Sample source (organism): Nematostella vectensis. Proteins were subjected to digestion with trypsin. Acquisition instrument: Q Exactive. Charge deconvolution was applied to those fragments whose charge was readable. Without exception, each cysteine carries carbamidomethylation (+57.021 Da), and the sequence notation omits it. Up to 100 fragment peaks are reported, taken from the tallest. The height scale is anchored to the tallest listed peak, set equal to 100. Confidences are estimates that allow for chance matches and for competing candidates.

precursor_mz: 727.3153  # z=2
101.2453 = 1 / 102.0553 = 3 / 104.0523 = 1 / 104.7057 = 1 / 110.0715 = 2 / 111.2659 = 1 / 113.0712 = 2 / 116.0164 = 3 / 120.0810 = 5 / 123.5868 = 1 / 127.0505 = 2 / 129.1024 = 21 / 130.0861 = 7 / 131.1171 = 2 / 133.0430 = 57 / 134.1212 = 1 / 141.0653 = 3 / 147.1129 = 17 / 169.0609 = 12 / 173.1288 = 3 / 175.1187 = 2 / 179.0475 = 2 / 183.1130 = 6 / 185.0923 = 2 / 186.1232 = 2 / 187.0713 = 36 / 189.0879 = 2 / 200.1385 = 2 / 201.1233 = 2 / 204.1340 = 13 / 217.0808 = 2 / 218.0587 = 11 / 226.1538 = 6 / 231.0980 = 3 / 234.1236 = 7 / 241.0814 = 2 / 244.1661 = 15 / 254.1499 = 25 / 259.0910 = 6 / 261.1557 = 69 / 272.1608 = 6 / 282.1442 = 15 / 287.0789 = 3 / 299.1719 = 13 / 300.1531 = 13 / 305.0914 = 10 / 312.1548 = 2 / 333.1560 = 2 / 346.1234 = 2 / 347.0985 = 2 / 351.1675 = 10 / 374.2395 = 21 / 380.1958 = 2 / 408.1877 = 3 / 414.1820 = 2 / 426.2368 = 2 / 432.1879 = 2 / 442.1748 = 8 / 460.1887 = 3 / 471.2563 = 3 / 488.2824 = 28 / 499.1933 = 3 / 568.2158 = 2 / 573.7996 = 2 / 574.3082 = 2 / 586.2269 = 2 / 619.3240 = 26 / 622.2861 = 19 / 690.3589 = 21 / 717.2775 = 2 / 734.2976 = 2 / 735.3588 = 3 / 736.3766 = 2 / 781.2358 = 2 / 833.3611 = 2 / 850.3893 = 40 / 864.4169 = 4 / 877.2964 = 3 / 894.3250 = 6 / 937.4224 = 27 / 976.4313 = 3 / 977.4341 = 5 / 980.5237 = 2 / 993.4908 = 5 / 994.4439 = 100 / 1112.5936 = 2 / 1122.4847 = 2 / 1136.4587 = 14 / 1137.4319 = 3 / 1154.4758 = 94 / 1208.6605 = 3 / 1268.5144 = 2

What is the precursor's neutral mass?
1452.616 Da, calculated as (m/z − 1.00728) × 2.

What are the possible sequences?
EGICGSCAMNIGGK
Estimated confidence: 99%

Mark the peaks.
ion	m/z
a1	102.0553
imm(M)	104.0523
y1-H2O	129.1024
y1-NH3	130.0861
imm(C(cam))	133.0430
y1	147.1129
b2-H2O	169.0609
y2-H2O	186.1232
b2	187.0713
y2	204.1340
internal-CG	218.0587
y3	261.1557
a3	272.1608
b3-H2O	282.1442
internal-CGS-H2O	287.0789
b3	300.1531
internal-CGS	305.0914
y4	374.2395
a4	432.1879
b4-H2O	442.1748
b4	460.1887
y5-NH3	471.2563
y5	488.2824
b5-H2O	499.1933
b6-H2O	586.2269
y6	619.3240
y7	690.3589
y8-NH3	833.3611
y8	850.3893
y9	937.4224
y10-H2O	976.4313
y10	994.4439
y11-H2O	1136.4587
y11	1154.4758

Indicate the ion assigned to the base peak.
At m/z 994.4439 the ion is y10, which denotes the last 10 residues (GSCAMNIGGK), charge 1+.

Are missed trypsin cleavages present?
No, none.

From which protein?
Succinate dehydrogenase [ubiquinone] iron-sulfur subunit, mitochondrial (NEMVEDRAFT_v1g181975, A7RU24), residues 97 to 110; number of other genes with the same peptide: 1.